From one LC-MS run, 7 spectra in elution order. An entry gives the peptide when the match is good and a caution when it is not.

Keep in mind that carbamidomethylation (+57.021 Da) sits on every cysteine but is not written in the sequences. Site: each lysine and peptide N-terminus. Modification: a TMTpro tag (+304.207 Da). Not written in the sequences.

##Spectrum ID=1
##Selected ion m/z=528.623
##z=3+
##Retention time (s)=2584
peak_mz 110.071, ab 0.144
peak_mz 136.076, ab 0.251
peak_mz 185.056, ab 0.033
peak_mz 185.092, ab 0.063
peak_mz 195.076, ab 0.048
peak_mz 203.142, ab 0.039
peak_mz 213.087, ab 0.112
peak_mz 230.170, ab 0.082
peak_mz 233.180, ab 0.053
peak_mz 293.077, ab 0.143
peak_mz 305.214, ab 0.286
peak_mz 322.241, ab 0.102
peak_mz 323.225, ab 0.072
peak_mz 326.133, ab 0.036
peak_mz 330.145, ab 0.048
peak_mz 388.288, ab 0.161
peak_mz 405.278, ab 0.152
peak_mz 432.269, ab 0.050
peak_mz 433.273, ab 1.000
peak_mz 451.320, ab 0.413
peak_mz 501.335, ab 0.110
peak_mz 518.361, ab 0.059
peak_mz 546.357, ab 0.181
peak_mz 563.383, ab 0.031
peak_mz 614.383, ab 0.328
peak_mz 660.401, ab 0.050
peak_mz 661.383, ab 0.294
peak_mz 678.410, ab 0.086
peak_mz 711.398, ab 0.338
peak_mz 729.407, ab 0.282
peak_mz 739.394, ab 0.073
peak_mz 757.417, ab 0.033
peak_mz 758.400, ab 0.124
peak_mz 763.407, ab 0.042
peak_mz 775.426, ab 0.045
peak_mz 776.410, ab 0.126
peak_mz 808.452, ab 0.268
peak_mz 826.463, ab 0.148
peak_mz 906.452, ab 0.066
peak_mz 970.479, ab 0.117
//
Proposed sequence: QIDN(-nh3)PDYK
Probability: 0.75
Fragment assignments: immonium Y = 136.076; internal PD-CO = 185.092; internal N(-nh3)P = 195.076; internal PD = 213.087; cleaved tag = 305.214; internal IDN(-nh3) = 326.133; a1 = 405.278; b1 = 433.273; y1 = 451.320; a2 = 518.361; b2 = 546.357; y2 = 614.383; b3 = 661.383; y3-H2O = 711.398; y3 = 729.407; b4 = 758.400; y4-H2O = 808.452; y4 = 826.463; y5-NH3 = 906.452; b6 = 970.479

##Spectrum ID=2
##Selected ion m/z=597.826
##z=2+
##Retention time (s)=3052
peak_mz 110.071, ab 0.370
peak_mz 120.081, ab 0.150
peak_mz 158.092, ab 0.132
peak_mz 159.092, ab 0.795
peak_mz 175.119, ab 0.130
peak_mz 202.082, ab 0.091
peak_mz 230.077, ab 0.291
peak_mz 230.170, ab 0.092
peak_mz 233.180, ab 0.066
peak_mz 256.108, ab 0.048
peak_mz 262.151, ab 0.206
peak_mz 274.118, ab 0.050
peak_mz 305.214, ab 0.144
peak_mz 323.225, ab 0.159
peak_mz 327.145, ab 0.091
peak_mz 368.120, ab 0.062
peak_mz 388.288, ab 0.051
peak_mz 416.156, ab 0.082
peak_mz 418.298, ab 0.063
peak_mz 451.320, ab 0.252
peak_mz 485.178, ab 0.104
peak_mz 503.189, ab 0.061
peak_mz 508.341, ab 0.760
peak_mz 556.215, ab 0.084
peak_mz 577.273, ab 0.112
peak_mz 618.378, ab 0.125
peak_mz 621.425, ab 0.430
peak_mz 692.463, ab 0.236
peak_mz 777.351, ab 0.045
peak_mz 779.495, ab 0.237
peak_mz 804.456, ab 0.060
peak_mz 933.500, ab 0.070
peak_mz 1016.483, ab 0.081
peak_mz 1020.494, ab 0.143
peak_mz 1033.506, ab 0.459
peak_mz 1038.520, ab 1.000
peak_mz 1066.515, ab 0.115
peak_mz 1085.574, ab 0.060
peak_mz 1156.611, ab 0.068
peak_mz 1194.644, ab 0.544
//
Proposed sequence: LAEWESR
Probability: 0.70
Fragment assignments: y1-NH3 = 158.092; immonium W = 159.092; y1 = 175.119; y2 = 262.151; cleaved tag = 305.214; b1 = 418.298; y4 = 577.273; b3 = 618.378; y6 = 777.351; b4 = 804.456; b5 = 933.500; precursor = 1194.644

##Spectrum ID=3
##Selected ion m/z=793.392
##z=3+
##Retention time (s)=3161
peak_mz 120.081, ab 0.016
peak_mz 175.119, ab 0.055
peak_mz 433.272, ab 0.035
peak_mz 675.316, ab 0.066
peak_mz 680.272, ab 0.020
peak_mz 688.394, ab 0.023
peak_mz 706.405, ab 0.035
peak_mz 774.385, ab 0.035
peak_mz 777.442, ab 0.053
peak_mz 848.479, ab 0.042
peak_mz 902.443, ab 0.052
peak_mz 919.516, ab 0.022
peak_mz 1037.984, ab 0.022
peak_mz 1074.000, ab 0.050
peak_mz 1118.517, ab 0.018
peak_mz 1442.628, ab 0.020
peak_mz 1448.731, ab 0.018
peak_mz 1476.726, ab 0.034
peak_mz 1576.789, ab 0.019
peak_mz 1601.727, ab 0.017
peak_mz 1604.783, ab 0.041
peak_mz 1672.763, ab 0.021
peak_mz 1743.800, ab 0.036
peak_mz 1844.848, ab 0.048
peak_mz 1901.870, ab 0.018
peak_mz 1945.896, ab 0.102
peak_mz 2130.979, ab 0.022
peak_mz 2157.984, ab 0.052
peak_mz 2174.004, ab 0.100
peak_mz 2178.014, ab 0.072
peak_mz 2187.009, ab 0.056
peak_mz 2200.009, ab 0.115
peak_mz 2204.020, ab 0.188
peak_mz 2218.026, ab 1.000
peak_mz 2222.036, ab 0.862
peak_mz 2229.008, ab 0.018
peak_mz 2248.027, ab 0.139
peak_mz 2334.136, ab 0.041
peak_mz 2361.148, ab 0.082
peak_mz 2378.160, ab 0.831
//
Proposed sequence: QTTAAAAATFSEQVGGGSGGAGR and a sodium ion in place of a proton (+21.982 Da), position not fixed by the fragments
Probability: 0.90
Fragment assignments: immonium F = 120.081; y1 = 175.119; b1 = 433.272; y9 = 675.316; b4-H2O = 688.394; b4 = 706.405; y10 = 774.385; b5 = 777.442; b6 = 848.479; y11 = 902.443; b7 = 919.516; y16-NH3 = 1442.628; a12 = 1448.731; b12 = 1476.726; a13 = 1576.789; y18 = 1601.727; b13 = 1604.783; y19 = 1672.763; y20 = 1743.800; y21 = 1844.848; y22 = 1945.896; b22-NH3 = 2187.009; precursor = 2378.160

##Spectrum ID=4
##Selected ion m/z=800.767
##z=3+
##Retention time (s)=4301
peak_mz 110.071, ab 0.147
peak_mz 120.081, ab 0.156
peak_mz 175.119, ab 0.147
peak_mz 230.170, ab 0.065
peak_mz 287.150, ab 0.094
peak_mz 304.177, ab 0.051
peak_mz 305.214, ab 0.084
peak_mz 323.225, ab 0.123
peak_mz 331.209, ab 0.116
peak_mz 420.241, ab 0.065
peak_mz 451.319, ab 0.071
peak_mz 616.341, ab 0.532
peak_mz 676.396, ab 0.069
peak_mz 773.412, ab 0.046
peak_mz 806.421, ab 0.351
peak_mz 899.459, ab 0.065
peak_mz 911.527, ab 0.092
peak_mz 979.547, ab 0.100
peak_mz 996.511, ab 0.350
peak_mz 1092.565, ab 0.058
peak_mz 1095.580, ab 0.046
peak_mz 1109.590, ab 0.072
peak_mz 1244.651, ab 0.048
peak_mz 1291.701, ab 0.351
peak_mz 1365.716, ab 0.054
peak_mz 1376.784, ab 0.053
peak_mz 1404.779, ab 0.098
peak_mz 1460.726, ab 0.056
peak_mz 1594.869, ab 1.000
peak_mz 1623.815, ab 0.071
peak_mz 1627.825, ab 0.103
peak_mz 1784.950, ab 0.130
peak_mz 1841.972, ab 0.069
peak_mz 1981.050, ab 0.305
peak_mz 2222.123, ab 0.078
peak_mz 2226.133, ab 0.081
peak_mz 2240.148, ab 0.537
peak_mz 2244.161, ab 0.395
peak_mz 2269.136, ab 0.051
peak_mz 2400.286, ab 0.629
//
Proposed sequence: DTGLDFRPVVPPAN(deam)GVEGVR
Probability: 0.98
Fragment assignments: immonium F = 120.081; y1 = 175.119; internal FR = 304.177; cleaved tag = 305.214; y3 = 331.209; b1 = 420.241; y6 = 616.341; b5 = 806.421; y9 = 899.459; y10 = 996.511; b7-NH3 = 1092.565; y11 = 1095.580; b7 = 1109.590; y13 = 1291.701; a10 = 1376.784; b10 = 1404.779; y15 = 1594.869; b14 = 1784.950; b15 = 1841.972; y19 = 1981.050; precursor = 2400.286

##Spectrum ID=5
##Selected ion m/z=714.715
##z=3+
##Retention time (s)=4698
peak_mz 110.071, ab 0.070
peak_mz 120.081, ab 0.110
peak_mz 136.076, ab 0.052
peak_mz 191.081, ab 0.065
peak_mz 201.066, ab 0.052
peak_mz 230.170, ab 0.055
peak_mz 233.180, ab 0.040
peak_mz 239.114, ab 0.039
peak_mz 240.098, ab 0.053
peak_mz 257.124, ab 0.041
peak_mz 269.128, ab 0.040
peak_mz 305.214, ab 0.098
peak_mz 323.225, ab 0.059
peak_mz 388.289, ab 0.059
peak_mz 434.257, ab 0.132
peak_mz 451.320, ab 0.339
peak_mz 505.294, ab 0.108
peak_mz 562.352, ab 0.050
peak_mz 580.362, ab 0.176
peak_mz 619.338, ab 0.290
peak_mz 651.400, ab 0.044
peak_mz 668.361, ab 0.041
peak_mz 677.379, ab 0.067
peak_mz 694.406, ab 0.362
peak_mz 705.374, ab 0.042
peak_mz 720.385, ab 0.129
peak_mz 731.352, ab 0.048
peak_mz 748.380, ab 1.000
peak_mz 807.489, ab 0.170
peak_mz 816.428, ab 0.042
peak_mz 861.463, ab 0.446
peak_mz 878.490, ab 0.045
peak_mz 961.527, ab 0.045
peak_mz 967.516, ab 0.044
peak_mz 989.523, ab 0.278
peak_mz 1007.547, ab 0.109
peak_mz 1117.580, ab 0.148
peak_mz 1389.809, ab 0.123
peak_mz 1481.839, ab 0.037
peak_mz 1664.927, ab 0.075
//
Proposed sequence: EANELQQW(diox)INEK
Probability: 0.90
Fragment assignments: internal QQ = 257.124; cleaved tag = 305.214; b1 = 434.257; y1 = 451.320; b2 = 505.294; y2-H2O = 562.352; y2 = 580.362; b3 = 619.338; y3-NH3 = 677.379; y3 = 694.406; a4 = 720.385; b4-NH3 = 731.352; b4 = 748.380; y4 = 807.489; b5 = 861.463; a6 = 961.527; b6 = 989.523; y5-H2O = 1007.547; b7 = 1117.580

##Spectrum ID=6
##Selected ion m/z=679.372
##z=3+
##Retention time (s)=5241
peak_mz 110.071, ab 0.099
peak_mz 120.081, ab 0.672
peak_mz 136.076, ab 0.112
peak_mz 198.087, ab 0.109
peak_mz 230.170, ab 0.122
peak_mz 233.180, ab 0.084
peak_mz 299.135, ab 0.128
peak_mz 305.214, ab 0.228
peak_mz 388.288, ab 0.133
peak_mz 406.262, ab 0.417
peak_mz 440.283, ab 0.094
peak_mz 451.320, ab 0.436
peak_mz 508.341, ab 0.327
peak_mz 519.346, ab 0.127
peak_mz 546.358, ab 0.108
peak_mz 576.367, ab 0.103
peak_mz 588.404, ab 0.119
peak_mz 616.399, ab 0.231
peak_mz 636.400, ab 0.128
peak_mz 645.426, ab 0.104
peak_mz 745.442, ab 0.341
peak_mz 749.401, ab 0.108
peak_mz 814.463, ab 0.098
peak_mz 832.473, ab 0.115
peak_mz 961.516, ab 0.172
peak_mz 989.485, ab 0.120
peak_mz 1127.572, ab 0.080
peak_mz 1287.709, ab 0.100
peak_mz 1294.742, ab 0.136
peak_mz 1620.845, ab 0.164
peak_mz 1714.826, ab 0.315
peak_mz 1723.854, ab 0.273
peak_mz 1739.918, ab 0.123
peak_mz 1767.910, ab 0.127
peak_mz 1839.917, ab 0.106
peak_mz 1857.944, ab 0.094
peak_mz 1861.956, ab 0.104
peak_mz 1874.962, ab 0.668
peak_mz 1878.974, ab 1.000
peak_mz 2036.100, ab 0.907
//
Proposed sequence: TIDDLEETLASAK with a sodium ion in place of a proton (+21.982 Da) (unlocalised)
Probability: 0.40
Fragment assignments: cleaved tag = 305.214; b1 = 406.262; y1 = 451.320; b2 = 519.346; b4 = 749.401; y9 = 1287.709; precursor = 2036.100

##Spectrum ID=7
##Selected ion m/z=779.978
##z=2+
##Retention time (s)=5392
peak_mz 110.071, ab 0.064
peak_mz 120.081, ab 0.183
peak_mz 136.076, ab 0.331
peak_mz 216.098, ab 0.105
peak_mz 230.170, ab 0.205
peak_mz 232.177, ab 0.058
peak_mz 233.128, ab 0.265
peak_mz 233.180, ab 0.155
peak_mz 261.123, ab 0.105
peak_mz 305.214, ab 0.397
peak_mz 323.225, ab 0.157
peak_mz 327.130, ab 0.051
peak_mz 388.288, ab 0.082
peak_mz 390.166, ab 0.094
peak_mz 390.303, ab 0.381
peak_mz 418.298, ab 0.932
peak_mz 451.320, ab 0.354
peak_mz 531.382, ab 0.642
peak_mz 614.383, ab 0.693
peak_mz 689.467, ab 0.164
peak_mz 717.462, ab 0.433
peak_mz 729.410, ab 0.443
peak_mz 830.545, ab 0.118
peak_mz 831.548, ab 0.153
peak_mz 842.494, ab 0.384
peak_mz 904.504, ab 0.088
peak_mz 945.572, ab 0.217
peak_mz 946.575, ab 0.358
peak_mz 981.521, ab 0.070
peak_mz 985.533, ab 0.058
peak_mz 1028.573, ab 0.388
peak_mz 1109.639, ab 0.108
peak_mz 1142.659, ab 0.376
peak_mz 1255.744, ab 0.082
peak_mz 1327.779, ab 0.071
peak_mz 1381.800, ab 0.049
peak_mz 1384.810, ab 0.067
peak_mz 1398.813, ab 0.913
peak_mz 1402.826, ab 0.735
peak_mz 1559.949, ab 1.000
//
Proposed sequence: ILWLDYK
Probability: 0.99
Fragment assignments: immonium Y = 136.076; cleaved tag = 305.214; a1 = 390.303; b1 = 418.298; y1 = 451.320; b2 = 531.382; y2 = 614.383; a3 = 689.467; b3 = 717.462; y3 = 729.410; b4 = 830.545; y4 = 842.494; b5 = 945.572; y5 = 1028.573

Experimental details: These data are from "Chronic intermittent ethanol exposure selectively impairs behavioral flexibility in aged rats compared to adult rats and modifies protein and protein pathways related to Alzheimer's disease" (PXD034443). Sample species: Rattus norvegicus. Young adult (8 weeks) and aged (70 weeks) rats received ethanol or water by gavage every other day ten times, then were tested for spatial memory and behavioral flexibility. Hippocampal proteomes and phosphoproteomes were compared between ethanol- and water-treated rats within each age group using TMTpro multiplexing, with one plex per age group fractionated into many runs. Sample conditions: material: hippocampus; time: aged (70 weeks old at start); tmt mix: ethanol gavage and water gavage rats; fraction: 21. Proteolysis was carried out with trypsin. Data were collected on Q Exactive HF.